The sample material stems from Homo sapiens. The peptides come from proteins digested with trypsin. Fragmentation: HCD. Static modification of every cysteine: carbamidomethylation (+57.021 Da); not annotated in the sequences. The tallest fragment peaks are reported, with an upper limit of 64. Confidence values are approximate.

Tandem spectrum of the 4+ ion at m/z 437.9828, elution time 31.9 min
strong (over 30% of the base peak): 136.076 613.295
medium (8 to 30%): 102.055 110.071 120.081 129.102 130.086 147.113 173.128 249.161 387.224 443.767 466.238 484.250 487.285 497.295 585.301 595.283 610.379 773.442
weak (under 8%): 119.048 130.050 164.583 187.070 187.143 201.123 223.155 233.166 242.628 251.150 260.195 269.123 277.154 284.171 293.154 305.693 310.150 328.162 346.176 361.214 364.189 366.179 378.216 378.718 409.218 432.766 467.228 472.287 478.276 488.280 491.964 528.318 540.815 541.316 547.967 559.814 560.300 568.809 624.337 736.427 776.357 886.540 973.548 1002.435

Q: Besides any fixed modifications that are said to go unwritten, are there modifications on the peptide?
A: Yes, it bears acetylation on the N-terminus.

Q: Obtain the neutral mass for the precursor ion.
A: Result 1747.902 Da; calc: (m/z − 1.00728) × 4.

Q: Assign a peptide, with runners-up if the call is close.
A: [Acetyl]-ERVGEYSLYIGRHK (prob. 99%)

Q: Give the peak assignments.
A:
102.06: imm. E
110.07: imm. H
129.10: y_1-H2O
130.09: y_1-NH3
136.08: imm. Y
147.11: y_1
164.58: b_2 2+
173.13: internal-SL-CO
187.07: internal-GE
201.12: internal-SL
242.63: b_4 2+
249.16: internal-LY-CO
277.15: internal-LY
284.17: y_2
305.69: y_5 2+
310.15: b_2-H2O
328.16: b_2
346.18: internal-YSL-H2O
364.19: internal-YSL
387.22: y_6 2+
409.22: b_3-H2O
443.77: y_7 2+
466.24: b_4-H2O
467.23: b_4-NH3
478.28: y_8-H2O 2+
484.25: b_4
487.29: y_8 2+
497.30: y_4
559.81: y_9-H2O 2+
560.30: y_9-NH3 2+
568.81: y_9 2+
585.30: a_5
595.28: b_5-H2O
610.38: y_5
613.30: b_5
624.34: y_10-H2O 2+
773.44: y_6
776.36: b_6
973.55: y_8

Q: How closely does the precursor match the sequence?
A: Error +0.9 ppm vs. calculated m/z 437.9824.

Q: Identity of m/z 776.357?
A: Ion b_6 is the peak at m/z 776.357: the first 6 residues (ERVGEY), charge 1+.

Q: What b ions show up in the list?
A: b2, b4, b5 and b6.